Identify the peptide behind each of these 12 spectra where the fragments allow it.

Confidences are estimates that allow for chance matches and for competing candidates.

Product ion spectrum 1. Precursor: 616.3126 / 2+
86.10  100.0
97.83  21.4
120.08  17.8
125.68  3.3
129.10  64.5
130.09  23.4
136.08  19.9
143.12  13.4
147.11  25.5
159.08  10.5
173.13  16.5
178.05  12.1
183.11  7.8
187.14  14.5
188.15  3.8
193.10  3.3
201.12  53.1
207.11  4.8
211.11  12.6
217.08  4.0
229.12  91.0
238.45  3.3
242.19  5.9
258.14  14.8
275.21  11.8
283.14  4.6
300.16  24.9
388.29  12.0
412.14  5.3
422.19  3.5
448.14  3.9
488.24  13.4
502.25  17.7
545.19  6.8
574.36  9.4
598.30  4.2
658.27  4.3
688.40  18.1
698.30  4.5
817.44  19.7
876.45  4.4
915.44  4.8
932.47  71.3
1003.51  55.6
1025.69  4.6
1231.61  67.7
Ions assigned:
y1	147.11
y2	275.21
y3	388.29
y5	574.36
y6	688.40
y7	817.44
y8	932.47
y9	1003.51
y9^2+	502.25
b2	229.12
b3	300.16
b6	658.27
y1-18	129.10
y1-17	130.09
y8-17	915.44
b2-18	211.11
a2	201.12
parent	1231.61
internal-LK	242.19
imm L/I	86.10
Best match: [+27.9949]-SIADENADLKK
Confidence in the match: 55%
Other contenders: S[+27.9949]IADENADLKK (30%)
Observed mass: 1230.611 Da

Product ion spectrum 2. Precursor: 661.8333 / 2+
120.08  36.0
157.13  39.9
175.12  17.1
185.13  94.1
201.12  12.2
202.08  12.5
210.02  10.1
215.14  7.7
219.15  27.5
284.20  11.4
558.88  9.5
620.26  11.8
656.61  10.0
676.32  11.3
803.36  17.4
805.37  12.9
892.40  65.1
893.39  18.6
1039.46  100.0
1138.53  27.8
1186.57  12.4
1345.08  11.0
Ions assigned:
y6	676.32
y7	805.37
y8	892.40
y9	1039.46
y10	1138.53
b2	185.13
b3	284.20
y2-17	201.12
a2	157.13
imm F	120.08
Best match: IAVFSENAD[+57.0215]TAK
Confidence in the match: 30%
Other contenders: IAVFSE[+57.0215]NADTAK (5%)
Observed mass: 1321.652 Da

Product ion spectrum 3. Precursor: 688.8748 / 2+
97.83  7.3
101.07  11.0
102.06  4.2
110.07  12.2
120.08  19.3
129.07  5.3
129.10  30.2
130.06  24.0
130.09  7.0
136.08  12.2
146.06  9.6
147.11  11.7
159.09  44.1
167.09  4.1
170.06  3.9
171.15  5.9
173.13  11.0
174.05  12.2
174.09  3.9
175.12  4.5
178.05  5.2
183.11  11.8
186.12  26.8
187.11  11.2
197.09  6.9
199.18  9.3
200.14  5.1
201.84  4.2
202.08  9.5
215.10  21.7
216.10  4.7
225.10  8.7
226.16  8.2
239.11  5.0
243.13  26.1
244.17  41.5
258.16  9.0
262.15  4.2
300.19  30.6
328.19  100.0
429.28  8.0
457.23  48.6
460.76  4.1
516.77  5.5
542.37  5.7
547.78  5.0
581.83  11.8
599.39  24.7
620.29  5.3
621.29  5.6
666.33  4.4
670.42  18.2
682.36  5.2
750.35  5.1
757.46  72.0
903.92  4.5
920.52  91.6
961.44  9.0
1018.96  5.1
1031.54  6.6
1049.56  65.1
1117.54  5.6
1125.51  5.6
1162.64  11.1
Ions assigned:
y1	147.11
y2	244.17
y4	429.28
y5	542.37
y6	599.39
y7	670.42
y8	757.46
y9	920.52
y9^2+	460.76
y10	1049.56
y11	1162.64
y11^2+	581.83
b2	215.10
b3	328.19
b4	457.23
b5	620.29
y1-18	129.10
y1-17	130.09
y2-18	226.16
y10-18	1031.54
y10-17^2+	516.77
b2-18	197.09
a2	187.11
a3	300.19
internal-AG-28	101.07
internal-AG	129.07
internal-GK	186.12
internal-SAG	216.10
internal-LE	243.13
imm E	102.06
imm Y	136.08
Best match: [+27.9949]-SVLEYSAGLGKPK
Confidence in the match: 85%
Other contenders: S[+27.9949]VLEYSAGLGKPK (5%)
Calculated mass: 1375.7347 Da; From protein: Biopolymer transporter ExbD (Fjoh_0491, A5FMP2); Observed mass: 1375.735 Da

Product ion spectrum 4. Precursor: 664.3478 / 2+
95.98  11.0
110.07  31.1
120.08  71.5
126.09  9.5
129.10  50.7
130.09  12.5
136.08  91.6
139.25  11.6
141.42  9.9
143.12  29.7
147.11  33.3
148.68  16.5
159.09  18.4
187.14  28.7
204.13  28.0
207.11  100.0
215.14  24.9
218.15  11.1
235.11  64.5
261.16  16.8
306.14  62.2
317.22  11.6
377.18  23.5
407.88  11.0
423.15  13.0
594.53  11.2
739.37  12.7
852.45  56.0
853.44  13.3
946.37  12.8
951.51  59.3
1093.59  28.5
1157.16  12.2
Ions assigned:
y1	147.11
y2	204.13
y3	317.22
y6	739.37
y7	852.45
y8	951.51
y10	1093.59
b2	235.11
b3	306.14
b4	377.18
y1-18	129.10
y1-17	130.09
a2	207.11
internal-D[+57.0215]SY	423.15
imm Y	136.08
Best match: AYAAVID[+57.0215]SYLGK
Confidence in the match: 70%
Observed mass: 1326.681 Da

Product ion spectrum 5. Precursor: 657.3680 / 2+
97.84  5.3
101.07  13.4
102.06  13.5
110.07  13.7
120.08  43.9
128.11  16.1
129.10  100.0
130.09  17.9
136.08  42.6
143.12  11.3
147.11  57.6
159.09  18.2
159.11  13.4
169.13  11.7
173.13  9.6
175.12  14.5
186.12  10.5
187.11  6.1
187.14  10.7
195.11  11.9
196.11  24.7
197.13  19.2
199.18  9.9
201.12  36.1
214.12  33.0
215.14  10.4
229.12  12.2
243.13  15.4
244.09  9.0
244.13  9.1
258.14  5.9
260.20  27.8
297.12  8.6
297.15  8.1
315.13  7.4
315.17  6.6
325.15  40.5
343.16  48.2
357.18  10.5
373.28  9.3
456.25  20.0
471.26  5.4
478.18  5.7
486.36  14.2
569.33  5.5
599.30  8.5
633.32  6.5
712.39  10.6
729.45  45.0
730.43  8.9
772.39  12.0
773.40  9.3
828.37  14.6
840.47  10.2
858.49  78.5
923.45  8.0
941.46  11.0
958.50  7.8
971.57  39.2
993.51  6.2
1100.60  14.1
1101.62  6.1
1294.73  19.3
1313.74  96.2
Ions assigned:
y1	147.11
y2	260.20
y3	373.28
y4	486.36
y7	729.45
y8	858.49
y9	971.57
b2	214.12
b3	343.16
b4	456.25
b7^2+	357.18
b8	828.37
b9	941.46
y1-18	129.10
y1-17	130.09
b2-18	196.11
b3-18	325.15
b9-18	923.45
a2	186.12
a3	315.17
parent	1313.74
internal-DL-28	201.12
internal-EL-28	215.14
internal-DL	229.12
internal-EL	243.13
internal-AGD	244.09
internal-KE	258.14
imm E	102.06
Best match: [+27.9949]-GKELEAGDLILK
Confidence in the match: 90%
Calculated mass: 1312.7238 Da; From protein: Carboxyl-terminal processing protease (SAMN05444388_101511, A0A1M5GQG6); Observed mass: 1312.721 Da

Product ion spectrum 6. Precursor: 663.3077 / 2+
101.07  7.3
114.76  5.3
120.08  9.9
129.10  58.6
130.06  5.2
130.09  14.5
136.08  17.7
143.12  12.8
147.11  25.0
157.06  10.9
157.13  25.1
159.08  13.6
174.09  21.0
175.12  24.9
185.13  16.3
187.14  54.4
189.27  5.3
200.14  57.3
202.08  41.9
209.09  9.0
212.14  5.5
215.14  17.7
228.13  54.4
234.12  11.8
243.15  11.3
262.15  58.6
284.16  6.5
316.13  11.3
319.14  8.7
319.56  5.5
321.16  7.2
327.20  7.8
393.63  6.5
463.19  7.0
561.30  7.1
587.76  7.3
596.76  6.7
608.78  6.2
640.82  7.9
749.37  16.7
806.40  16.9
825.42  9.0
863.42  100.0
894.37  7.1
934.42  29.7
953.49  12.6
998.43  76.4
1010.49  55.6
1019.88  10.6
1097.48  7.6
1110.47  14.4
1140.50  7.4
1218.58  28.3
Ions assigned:
y1	175.12
y2	262.15
y5	561.30
y7	749.37
y8	806.40
y9	863.42
y10	1010.49
b2	202.08
b3	316.13
b4	463.19
a2	174.09
internal-NFG	319.14
imm F	120.08
Best match: NSNFGGSTS[+27.9949]AISR
Confidence in the match: 75%
Other contenders: NSNFGGS[+27.9949]TSAISR (5%)
Observed mass: 1324.601 Da

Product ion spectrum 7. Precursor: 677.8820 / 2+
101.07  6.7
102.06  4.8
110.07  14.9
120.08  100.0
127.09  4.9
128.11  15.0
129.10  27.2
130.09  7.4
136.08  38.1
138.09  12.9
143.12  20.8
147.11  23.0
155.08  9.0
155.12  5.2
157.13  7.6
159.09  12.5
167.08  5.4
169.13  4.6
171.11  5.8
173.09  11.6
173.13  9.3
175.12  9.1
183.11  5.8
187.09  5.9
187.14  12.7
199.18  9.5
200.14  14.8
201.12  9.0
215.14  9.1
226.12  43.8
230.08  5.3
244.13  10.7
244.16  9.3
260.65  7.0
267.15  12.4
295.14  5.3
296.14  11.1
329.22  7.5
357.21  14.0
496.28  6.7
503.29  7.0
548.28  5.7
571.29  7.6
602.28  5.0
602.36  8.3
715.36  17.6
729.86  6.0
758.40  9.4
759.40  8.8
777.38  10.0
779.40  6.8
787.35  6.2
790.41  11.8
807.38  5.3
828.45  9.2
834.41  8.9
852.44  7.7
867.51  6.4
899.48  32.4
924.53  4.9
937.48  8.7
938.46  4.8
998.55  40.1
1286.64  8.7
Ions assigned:
y1	147.11
y2	244.16
y5	602.28
y6	715.36
y7	828.45
y8	899.48
y9	998.55
b2	173.09
b3	244.13
b4	357.21
y1-18	129.10
y1-17	130.09
b2-18	155.08
b3-18	226.12
a4	329.22
imm E	102.06
Best match: ATAIVAILS[+27.9949]ENPK
Confidence in the match: 85%
Calculated mass: 1353.7504 Da; From protein: Chemotaxis protein MotB (SAMN05444388_10823, A0A1M6PAU9); Observed mass: 1353.749 Da

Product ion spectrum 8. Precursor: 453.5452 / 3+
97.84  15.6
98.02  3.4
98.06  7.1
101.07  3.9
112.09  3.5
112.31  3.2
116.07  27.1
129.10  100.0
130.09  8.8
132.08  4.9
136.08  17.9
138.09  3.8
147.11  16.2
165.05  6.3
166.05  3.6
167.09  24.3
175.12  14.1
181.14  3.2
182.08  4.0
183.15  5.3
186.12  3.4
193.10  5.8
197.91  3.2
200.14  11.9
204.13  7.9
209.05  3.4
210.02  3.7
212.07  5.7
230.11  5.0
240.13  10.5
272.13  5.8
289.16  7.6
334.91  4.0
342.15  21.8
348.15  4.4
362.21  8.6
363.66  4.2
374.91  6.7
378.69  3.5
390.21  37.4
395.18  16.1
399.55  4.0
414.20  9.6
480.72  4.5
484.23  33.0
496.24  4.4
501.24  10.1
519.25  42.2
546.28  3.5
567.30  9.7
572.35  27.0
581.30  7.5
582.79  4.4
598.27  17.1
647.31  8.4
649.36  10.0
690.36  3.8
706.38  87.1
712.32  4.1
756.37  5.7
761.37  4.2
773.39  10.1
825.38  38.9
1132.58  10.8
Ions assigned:
y1	175.12
y2	289.16
y3	390.21
y4	519.25
y5	647.31
y6	761.37
b2	342.15
b4	484.23
b5	598.27
b6	712.32
y2-17	272.13
y4-18	501.24
b3-18	395.18
b6-17^2+	348.15
a1	167.09
imm Q	101.07
imm R-17	112.09
Best match: H[+57.0215]FAANNQETNR
Confidence in the match: 35%
Other contenders: [+57.0215]-HFAANNQETNR (35%)
Observed mass: 1357.614 Da

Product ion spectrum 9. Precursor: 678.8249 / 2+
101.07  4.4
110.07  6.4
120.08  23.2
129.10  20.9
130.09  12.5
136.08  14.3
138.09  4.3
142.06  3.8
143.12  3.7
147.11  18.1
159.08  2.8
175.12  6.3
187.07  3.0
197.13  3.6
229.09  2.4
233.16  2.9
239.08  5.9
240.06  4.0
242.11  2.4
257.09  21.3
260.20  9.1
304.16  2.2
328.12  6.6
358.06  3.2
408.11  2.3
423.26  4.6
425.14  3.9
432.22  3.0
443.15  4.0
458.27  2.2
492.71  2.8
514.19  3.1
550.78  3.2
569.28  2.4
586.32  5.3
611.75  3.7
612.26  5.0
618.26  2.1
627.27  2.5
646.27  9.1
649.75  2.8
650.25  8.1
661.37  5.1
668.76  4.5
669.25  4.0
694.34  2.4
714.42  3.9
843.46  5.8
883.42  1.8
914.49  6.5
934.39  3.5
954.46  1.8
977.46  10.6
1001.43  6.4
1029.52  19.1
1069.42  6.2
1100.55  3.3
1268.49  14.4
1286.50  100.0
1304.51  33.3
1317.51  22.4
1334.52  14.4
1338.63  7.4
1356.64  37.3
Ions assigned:
y1	147.11
y2	260.20
y3	423.26
y4	586.32
y5	714.42
y6	843.46
y7	914.49
y8	1029.52
y9	1100.55
y9^2+	550.78
b2	257.09
b3	328.12
b4	443.15
b5	514.19
b8	934.39
y1-18	129.10
y1-17	130.09
b2-18	239.08
b2-17	240.06
b4-18	425.14
a2	229.09
parent	1356.64
imm Y	136.08
Best match: [+27.9949]-NNADAEKYYLK
Confidence in the match: 85%
Calculated mass: 1355.6357 Da; Observed mass: 1355.635 Da

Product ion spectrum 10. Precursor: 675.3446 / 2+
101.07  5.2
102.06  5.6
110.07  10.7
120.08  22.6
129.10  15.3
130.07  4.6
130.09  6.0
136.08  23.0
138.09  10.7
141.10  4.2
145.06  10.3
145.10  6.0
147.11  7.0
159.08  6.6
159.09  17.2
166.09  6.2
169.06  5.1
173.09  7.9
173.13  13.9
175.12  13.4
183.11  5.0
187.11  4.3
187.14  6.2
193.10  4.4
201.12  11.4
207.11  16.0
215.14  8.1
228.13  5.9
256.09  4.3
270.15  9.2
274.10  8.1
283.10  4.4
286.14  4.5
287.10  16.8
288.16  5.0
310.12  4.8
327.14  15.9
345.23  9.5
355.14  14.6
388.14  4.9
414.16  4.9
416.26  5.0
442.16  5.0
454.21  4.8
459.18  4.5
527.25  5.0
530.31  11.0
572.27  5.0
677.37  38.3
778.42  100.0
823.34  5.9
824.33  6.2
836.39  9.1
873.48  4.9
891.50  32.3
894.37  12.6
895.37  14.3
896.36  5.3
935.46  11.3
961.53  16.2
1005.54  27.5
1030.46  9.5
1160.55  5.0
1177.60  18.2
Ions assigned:
y1	175.12
y3	345.23
y4	416.26
y5	530.31
y6	677.37
y7	778.42
y8	891.50
y9	1005.54
y10	1177.60
b2	173.09
b4	459.18
b5	572.27
y8-18	873.48
b3-18	327.14
b4-17	442.16
a2	145.10
internal-LT-28	187.14
internal-LT	215.14
internal-NL	228.13
internal-TD[+57.0215]-18	256.09
internal-TD[+57.0215]	274.10
internal-D[+57.0215]N	287.10
internal-TD[+57.0215]N	388.14
imm F	120.08
Best match: ATD[+57.0215]NLTFNAGLR
Confidence in the match: 90%
Calculated mass: 1348.6735 Da; From protein: Outer membrane receptor proteins, mostly Fe transport (SAMN05444388_101690, A0A1M5H4G5); Observed mass: 1348.675 Da

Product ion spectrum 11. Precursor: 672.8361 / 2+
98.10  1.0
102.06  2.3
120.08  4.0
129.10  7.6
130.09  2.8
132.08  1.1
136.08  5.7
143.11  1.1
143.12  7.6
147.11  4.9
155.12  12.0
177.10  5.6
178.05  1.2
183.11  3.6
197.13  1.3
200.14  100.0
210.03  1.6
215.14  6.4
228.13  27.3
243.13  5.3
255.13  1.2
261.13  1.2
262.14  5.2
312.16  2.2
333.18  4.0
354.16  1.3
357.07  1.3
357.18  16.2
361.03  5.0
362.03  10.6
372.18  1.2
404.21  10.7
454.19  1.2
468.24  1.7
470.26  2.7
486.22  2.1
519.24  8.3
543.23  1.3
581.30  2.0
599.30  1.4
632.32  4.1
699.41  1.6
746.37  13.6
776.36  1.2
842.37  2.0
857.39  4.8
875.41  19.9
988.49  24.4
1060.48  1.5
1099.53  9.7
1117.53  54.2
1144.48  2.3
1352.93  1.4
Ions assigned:
y1	147.11
y2	262.14
y3	333.18
y4	404.21
y5	519.24
y6	632.32
y7	746.37
y8	875.41
y9	988.49
y10	1117.53
b2	228.13
b3	357.18
b4	470.26
b5	599.30
y1-18	129.10
y1-17	130.09
y8-18	857.39
y10-18	1099.53
b5-18	581.30
a2	200.14
internal-IE-28	215.14
internal-IE	243.13
internal-ELE	372.18
imm E	102.06
Best match: [+57.0215]-GIELENIDAADK
Confidence in the match: 55%
Observed mass: 1343.658 Da

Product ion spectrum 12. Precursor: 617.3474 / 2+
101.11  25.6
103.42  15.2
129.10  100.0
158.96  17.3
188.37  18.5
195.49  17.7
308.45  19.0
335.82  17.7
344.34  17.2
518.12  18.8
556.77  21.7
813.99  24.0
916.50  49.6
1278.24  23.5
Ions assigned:
y7	916.50
a1	101.11
Best match: KSTIEEIKER at M+1
Confidence in the match: 60%
Observed mass: 1232.680 Da (M+1 peak)

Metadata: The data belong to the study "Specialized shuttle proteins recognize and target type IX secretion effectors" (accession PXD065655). Source organism: Flavobacterium johnsoniae. For digestion, trypsin was used. Acquisition was done on Q Exactive Plus. Peaks come from MaxQuant's processed lists, in which most multiply charged fragments are given as 1+.